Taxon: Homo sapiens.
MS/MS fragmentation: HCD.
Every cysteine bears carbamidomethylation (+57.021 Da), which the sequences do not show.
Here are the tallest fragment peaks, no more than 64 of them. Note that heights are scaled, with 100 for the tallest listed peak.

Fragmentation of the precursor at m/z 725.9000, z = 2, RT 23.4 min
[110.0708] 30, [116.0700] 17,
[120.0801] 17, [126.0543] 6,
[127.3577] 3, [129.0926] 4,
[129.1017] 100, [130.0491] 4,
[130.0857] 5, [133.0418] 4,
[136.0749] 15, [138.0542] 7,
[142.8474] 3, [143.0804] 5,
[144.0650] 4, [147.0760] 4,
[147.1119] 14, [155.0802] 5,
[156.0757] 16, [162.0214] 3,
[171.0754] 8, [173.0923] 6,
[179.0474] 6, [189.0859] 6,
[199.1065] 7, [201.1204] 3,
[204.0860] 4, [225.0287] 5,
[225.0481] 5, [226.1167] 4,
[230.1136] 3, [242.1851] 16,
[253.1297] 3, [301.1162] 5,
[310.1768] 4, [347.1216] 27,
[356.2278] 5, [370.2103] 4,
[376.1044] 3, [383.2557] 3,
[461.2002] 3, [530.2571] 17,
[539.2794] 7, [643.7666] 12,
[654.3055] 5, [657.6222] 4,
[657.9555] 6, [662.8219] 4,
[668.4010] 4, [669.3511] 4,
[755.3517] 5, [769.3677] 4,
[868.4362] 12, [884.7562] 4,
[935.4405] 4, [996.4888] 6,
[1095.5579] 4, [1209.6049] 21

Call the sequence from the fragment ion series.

The 2+ precursor ion, m/z 725.9000, has neutral mass 1449.785 Da.

The y series goes from the C-terminus, and its starting value is water plus a proton (19.018):
y1 147.1119: +128.0941 = K
y2 310.1768: +163.0649 = Y
y? 539.2794: +229.1026 = possibly Q + T (order not shown)
y? 654.3055: +115.0261 = D
y? 755.3517: +101.0462 = T
y? 868.4362: +113.0845 = L/I
y? 996.4888: +128.0526 = Q
y? 1095.5579: +99.0691 = V
y? 1209.6049: +114.0470 = N
Remaining mass between the last y ion and MH+: 241.19 = possibly K + L/I (order not shown)

b series | from N-terminus | start H+ (1.007):
b2 242.1851: +241.1778 = possibly K + L/I (order not shown)
b3 356.2278: +114.0427 = N

So far the sequence reads {241.1778}NVQLTD{229.1026}YK, with masses in place of the unread parts. Leu and Ile weigh the same, so both are written L.

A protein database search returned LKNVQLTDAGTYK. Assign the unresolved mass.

LK weighs 241.179, for the gap of 241.1778.
AGT weighs 229.106, for the gap of 229.1026.
Calculated mass 1449.783 Da; observed 1449.785 Da.

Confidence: 99%
Peak assignments: y1 (147.11), y2 (310.18), y5 (539.28), y6 (654.31), y7 (755.35), y8 (868.44), y9 (996.49), y10 (1095.56), y11 (1209.60), y12++ (669.35), b2 (242.19), b3 (356.23), y1-H2O (129.10), y1-NH3 (130.09), internal AGT (230.11), Y immonium (136.07)